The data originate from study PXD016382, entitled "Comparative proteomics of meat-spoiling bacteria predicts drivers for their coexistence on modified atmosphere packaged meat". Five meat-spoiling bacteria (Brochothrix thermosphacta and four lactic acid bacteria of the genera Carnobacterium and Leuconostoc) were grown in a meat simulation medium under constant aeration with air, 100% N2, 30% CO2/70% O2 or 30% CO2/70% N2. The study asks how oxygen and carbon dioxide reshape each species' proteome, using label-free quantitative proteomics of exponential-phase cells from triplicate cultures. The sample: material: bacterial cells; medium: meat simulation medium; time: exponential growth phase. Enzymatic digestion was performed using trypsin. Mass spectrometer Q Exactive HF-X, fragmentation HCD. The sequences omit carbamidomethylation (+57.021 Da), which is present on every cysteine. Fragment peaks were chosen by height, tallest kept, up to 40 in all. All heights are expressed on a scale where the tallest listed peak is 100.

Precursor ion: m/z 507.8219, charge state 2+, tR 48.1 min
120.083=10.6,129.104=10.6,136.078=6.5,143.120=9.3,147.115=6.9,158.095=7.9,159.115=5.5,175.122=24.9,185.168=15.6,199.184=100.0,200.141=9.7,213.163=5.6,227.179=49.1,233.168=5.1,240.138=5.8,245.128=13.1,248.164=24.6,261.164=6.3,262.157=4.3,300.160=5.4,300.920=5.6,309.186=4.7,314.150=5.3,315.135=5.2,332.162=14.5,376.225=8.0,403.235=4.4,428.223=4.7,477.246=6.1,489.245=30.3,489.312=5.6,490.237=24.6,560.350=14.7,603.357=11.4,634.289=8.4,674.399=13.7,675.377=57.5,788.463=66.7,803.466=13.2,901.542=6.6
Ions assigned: 147.12 y1 +K | 248.16 y2 +T | 376.23 y3 +Q | 489.31 y4 +L | 560.35 y5 +A | 675.38 y6 +N[Deamidated] | 788.46 y7 +L | 901.54 y8 +L | 227.18 b2 +LL | 129.10 y1-H2O | 199.18 a2 | 300.16 internal-LN[Deamidated]A | 428.22 internal-N[Deamidated]ALQ
Shortlist:
#1 LLLN[Deamidated]ALQTK 98%
Modified residues: deamidation on N4; Elemental formula: C46H83N11O14; Theoretical neutral mass: 1013.6121 Da; Precursor mass error: +16.9 ppm; Cleavages seen: 8 of 8; Protein: Lipid II isoglutaminyl synthase (glutamine-hydrolyzing) subunit GatD (gatD, A0A2X0RZ09); Position in protein: 207-215